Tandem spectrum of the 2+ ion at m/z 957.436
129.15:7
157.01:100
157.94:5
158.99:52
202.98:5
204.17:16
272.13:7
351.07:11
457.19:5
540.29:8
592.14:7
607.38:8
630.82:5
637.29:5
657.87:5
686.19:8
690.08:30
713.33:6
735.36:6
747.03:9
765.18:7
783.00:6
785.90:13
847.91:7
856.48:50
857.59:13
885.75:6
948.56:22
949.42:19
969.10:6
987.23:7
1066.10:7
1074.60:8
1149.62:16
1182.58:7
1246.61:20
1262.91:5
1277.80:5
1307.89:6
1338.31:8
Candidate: SDSMDTGAGSIREAGGAFGK
ID confidence: 0.90
Other possibilities: nothing close
Modified residues: none
Molecular formula: C77H124N24O31S
Bonds covered: 7 of 19
Species: Mus musculus
Observed mass: 1912.857 Da
Fragment matches: y2 at 204.17 | y3 at 351.07 | y7 at 607.38 | y12 at 1149.62 | y14 at 1277.80 | y18²⁺ at 856.48 | b2 at 202.98 | b6 at 637.29 | b8 at 765.18 | b16²⁺ at 747.03 | y1-H2O at 129.15 | y11-H2O at 1074.60 | b3-H2O at 272.13 | y15²⁺ or b14²⁺ at 690.08 | parent-H2O²⁺ at 948.56

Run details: Material from Mus musculus was analysed. Experimental condition: strain: Swiss; material: brain synaptic membrane fraction; time: postnatal day 15. Protease used: trypsin. Acquisition details: instrument Orbitrap Fusion, fragmentation HCD. MS2 resolution: low (0.5 m/z tolerance).